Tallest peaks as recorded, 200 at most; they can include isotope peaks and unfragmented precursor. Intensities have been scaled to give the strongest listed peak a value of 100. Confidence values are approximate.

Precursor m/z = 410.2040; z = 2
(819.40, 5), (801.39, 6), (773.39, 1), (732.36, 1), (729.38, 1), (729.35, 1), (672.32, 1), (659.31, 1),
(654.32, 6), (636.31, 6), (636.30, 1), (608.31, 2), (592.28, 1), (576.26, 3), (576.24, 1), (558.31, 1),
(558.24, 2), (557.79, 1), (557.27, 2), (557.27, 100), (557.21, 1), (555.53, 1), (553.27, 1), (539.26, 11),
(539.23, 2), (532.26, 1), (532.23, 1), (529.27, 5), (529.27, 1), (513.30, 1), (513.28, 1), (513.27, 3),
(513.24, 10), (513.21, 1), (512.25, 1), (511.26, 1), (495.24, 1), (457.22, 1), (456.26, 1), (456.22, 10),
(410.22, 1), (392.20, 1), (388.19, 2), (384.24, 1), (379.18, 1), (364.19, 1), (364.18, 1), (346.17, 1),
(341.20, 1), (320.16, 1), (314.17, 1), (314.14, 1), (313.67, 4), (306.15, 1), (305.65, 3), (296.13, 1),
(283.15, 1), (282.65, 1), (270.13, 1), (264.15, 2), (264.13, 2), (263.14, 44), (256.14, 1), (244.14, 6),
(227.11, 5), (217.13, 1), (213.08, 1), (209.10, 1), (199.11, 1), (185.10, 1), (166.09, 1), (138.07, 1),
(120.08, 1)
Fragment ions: imm F 120.08, y1+ 166.09, int TP 199.11, b2-NH3+ 227.11, b2+ 244.14, y2+ 263.14, b5-H2O++ 270.13, int PDT-H2O 296.13, int PDT 314.14, b4+ 456.22, b4+ iso1 457.22, a5+ 529.27, b5-H2O+ 539.26, b5+ 557.27, y5+ 576.26, b6-H2O+ 636.31, b6+ 654.32, y6+ 732.36, prec+ 819.40
Best match: SRPDTPF
Reliability: probable
Elemental formula: C36H54N10O12 | Bonds covered: 5 of 6 | Neutral mass: 818.393 Da

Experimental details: The sample was taken from Opisthorchis viverrini. The study characterises the proteome of purified 120k extracellular vesicles secreted by adult Opisthorchis viverrini liver flukes. The vesicles were split by sequential extraction into surface peptides released by trypsin shaving, intravesicular cargo proteins and membrane proteins. Cargo and membrane proteins were each run on a gel and cut into five slices. Experimental condition: material: 120k extracellular vesicles from adult worm excretory/secretory products; medium: RPMI 1640 with 1% glucose; extract: surface peptides (trypsin shaving). Peptides were produced with trypsin as the protease. What were the spectra measured on? TripleTOF 6600.